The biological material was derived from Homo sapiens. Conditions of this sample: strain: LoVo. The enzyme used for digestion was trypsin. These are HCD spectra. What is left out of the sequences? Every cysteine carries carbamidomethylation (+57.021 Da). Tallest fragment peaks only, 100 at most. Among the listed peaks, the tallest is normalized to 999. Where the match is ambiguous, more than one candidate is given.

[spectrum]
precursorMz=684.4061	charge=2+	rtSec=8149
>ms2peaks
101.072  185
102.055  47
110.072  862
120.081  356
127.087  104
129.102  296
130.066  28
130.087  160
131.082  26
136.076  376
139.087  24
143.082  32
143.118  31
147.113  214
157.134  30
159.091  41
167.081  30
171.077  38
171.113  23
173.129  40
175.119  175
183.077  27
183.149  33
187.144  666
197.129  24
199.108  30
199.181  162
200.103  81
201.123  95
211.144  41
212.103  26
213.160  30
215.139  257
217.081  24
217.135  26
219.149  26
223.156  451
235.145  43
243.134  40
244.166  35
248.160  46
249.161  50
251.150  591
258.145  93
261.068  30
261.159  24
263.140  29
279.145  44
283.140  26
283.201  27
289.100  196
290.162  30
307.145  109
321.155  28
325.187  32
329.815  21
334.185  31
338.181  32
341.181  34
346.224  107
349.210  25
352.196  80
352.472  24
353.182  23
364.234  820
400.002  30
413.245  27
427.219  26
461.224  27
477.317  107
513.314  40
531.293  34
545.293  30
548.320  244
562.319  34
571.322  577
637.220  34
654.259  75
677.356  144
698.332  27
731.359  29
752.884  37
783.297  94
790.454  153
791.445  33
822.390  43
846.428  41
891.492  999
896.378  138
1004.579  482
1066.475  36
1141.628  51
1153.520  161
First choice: LIHITIEPLYR
Probability: 99%
Chemical formula: C65H106N16O16
Intensity explained: 66%
Backbone bonds with an ion: 8 of 10
From protein: THO complex subunit 2 (THOC2, Q8NI27)
Measured neutral mass: 1366.798 Da
Peak assignments: 102.055: immonium E; 110.072: immonium H; 136.076: immonium Y; 175.119: y1; 183.149: internal PL-CO; 187.144: internal IT-CO; 197.129: internal IT-H2O; 199.181: a2; 211.144: internal PL; 215.139: internal IT; 223.156: internal IH-CO; 243.134: internal IE; 251.150: internal IH; 321.155: y2-NH3; 334.185: internal HIT-H2O; 338.181: y2; 346.224: b6++; 352.196: internal HIT; 364.234: b3; 477.317: b4; 531.293: y4-NH3; 548.320: y4; 562.319: y9-H2O++; 571.322: y9++; 677.356: y5; 790.454: y6; 891.492: y7; 1004.579: y8; 1141.628: y9